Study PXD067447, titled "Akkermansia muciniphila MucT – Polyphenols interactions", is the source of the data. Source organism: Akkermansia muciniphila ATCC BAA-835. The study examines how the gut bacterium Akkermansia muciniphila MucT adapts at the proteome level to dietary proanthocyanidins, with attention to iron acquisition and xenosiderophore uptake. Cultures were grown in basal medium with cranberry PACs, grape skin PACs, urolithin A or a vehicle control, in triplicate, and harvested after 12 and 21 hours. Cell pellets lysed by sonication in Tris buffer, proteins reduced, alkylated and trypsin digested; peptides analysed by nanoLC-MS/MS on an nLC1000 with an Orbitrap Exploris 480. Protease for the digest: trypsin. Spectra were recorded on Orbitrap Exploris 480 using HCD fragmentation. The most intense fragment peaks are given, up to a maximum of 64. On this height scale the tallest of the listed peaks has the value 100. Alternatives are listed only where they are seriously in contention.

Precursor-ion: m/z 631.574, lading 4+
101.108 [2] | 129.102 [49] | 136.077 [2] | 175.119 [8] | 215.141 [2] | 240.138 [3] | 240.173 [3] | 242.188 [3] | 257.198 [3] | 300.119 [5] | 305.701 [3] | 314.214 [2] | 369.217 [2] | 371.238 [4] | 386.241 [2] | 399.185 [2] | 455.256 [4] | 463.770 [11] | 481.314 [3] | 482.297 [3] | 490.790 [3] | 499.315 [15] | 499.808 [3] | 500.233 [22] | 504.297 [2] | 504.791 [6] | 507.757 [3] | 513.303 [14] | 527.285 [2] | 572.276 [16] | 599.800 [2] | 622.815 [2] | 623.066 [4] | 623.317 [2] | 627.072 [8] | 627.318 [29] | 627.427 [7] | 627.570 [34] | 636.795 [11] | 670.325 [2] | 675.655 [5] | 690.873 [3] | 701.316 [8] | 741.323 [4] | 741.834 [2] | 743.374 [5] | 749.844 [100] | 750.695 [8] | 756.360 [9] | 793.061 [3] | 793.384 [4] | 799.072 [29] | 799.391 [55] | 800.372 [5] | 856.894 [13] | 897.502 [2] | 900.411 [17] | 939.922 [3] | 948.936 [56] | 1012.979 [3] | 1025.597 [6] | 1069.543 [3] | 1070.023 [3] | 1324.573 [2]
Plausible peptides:
1. KKEIKPSDVPEEERDYYLER (confidence 0.99)
Monoisotopic mass: 2522.2653 Da
Backbone bonds with an ion: 15 of 19
Protein: succinate dehydrogenase (Amuc_0985, B2UQS9)
Residues: 315-334
Organism: Akkermansia muciniphila
Measured neutral mass: 2522.267 Da
What each peak is:
m/z 101.108: a1
m/z 129.102: b2(2+)
m/z 136.077: immonium Y
m/z 175.119: y1
m/z 240.173: b2-NH3
m/z 242.188: int. IK
m/z 257.198: b2
m/z 300.119: int. PSD
m/z 305.701: b5-NH3(2+)
m/z 314.214: b5(2+)
m/z 369.217: b3-NH3
m/z 386.241: b3
m/z 399.185: int. PSDV
m/z 455.256: b8-NH3(2+)
m/z 463.770: b8(2+)
m/z 481.314: b4-H2O
m/z 482.297: b4-NH3
m/z 500.233: y11(3+)
m/z 504.297: b9-H2O(2+)
m/z 504.791: b9-NH3(2+)
m/z 507.757: y7(2+)
m/z 513.303: b9(2+)
m/z 572.276: y8(2+)
m/z 627.072: parent-H2O(4+)
m/z 627.318: parent-NH3(4+)
m/z 627.427: b5
m/z 627.570: parent-NH3(4+) M+1
m/z 636.795: y9(2+)
m/z 675.655: y16(3+)
m/z 690.873: b12(2+)
m/z 701.316: y10(2+)
m/z 741.323: y11-NH3(2+)
m/z 743.374: y5
m/z 749.844: y11(2+)
m/z 756.360: y18(3+)
m/z 799.072: y19(3+)
m/z 799.391: y12(2+)
m/z 856.894: y13(2+)
m/z 900.411: y14(2+)
m/z 939.922: y15-H2O(2+)
m/z 948.936: y15(2+)
m/z 1012.979: y16(2+)
m/z 1025.597: b9